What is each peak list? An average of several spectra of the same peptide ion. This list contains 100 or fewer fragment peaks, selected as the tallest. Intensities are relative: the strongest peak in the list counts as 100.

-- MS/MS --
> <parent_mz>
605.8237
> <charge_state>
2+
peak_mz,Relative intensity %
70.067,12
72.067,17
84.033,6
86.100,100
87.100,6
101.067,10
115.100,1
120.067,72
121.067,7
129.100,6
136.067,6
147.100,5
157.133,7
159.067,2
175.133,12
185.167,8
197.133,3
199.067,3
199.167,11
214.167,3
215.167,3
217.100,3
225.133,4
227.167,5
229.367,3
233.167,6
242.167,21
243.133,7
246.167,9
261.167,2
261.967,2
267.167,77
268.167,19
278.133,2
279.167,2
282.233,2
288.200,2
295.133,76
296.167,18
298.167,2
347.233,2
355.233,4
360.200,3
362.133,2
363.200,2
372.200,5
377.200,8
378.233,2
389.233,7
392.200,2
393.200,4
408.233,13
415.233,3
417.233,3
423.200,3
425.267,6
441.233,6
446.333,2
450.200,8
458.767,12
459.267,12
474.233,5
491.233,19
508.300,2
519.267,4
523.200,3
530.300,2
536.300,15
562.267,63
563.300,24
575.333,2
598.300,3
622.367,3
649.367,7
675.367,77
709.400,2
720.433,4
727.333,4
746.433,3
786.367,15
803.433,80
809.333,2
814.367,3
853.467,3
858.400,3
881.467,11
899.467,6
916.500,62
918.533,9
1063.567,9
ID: FFLQLANMAR [99%]
Calculated mass: 1209.6328 Da; Cleavages seen: 8 of 9; Taxon: Rattus norvegicus
Ions assigned:
86.100: Imm-L/I
233.167: int. FL-CO
246.167: y2
261.167: int. FL
295.133: b2
355.233: int. LQL
377.200: y3
408.233: b3
458.767: y8²⁺
459.267: y8²⁺ M+1
474.233: y4-NH3
491.233: y4
508.300: a4
519.267: b4-NH3
536.300: b4
562.267: y5
649.367: b5
675.367: y6
720.433: b6
786.367: y7-NH3
803.433: y7
899.467: y8-NH3
916.500: y8
1063.567: y9

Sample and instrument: Derived from Rattus norvegicus. For these spectra the fragmentation method was CID.